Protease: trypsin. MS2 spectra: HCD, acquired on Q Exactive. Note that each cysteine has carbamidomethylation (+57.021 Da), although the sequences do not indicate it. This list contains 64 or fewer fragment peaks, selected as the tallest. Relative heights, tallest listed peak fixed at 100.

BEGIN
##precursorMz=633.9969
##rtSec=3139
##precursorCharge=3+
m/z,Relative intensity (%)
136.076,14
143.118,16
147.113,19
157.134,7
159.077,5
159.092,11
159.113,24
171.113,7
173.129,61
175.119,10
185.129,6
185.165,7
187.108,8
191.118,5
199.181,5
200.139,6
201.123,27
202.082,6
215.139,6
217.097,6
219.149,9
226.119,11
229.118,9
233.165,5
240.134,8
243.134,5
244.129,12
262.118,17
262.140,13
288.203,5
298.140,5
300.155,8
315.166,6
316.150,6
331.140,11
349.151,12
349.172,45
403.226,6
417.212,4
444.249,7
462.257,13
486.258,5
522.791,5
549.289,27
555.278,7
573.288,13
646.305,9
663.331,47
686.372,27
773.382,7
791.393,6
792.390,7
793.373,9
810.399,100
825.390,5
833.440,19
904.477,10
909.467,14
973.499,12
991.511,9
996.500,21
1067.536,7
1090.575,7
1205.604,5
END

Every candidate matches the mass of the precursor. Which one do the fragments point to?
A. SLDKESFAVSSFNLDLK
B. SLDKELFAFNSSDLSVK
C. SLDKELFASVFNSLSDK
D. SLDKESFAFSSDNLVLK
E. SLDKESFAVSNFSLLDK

The answer is C. The b and y ions that match come to 5 for A, 10 for B, 19 for C, 5 for D and 7 for E.

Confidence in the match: near certain
Interpreted peaks:
y_1 147.113
int AS 159.077
int SV-CO 159.113
a_2 173.129
int SV 187.108
b_2 201.123
int NS 202.082
int EL-CO 215.139
int LD 229.118
int EL 243.134
y_2-H2O 244.129
int FN 262.118
y_2 262.140
b_3-H2O 298.140
int NSL 315.166
b_3 316.150
int FNS-H2O 331.140
int FNS 349.151
y_3 349.172
b_4 444.249
y_4 462.257
int LDKE 486.258
y_5 549.289
b_5-H2O 555.278
b_5 573.288
y_6-NH3 646.305
y_6 663.331
b_6 686.372
y_7-H2O 792.390
y_7-NH3 793.373
y_7 810.399
b_7 833.440
b_8 904.477
y_8 909.467
b_9-H2O 973.499
b_9 991.511
y_9 996.500
y_10 1067.536
b_10 1090.575